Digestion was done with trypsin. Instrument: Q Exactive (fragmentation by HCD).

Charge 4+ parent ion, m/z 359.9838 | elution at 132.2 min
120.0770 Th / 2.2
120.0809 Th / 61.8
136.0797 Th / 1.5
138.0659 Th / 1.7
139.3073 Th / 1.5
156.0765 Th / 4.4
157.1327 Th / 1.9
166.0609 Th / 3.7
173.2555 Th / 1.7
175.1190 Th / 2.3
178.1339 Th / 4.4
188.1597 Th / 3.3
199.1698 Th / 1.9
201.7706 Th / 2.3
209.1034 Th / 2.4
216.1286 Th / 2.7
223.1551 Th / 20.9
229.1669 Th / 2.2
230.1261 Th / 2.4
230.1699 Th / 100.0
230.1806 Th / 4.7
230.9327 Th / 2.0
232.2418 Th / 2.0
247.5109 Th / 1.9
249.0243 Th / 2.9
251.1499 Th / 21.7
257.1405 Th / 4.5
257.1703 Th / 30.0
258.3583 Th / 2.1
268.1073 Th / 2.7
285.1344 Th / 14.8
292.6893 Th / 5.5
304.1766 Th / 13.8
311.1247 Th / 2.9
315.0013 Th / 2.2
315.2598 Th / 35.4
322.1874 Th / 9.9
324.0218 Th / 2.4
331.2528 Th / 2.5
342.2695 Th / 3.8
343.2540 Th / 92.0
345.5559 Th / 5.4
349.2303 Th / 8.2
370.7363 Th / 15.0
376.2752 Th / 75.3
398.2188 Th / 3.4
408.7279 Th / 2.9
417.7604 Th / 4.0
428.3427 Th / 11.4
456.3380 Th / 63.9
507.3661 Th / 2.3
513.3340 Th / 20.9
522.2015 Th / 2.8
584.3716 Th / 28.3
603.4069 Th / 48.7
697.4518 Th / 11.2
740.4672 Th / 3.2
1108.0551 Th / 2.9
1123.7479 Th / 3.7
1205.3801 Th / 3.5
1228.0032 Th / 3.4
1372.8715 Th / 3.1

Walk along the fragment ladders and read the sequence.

Precursor m/z 359.9838, charge 4+, neutral mass 1435.906 Da.

y series (read from the C-terminus; start 19.018, water plus a proton):
y1 376.2752: +357.2574 = K(+229.16)
y2 513.3340: +137.0588 = H
y3 584.3716: +71.0376 = A
y4 697.4518: +113.0802 = L/I
From the last y ion to the whole peptide (MH+): 739.46 = a gap that this step does not resolve

The b ladder begins at 1.007 (a proton) and is read from the N-terminus:
b1 343.2540: +342.2467 = L/I with the terminal +229.16
b2 456.3380: +113.0840 = L/I
b3 603.4069: +147.0689 = F
b4 740.4672: +137.0603 = H

The peptide in the match is [+229.1629]-LLFHLAHK[+229.1629], at 1435.907 Da by calculation. The ladders do not distinguish L from I.

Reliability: secure, 99%
Matched peaks:
* 120.0809 = immonium F
* 209.1034 = int(AH)
* 223.1551 = int(HL-CO)
* 230.1699 = tag ion
* 251.1499 = int(HL)
* 257.1405 = int(FH-CO)
* 257.1703 = y2^2
* 285.1344 = int(FH)
* 292.6893 = y3^2
* 315.2598 = a1
* 322.1874 = int(HLA)
* 343.2540 = b1
* 349.2303 = y4^2
* 370.7363 = b4^2
* 376.2752 = y1
* 398.2188 = int(LFH)
* 417.7604 = y5^2
* 428.3427 = a2
* 456.3380 = b2
* 513.3340 = y2
* 584.3716 = y3
* 603.4069 = b3
* 697.4518 = y4
* 740.4672 = b4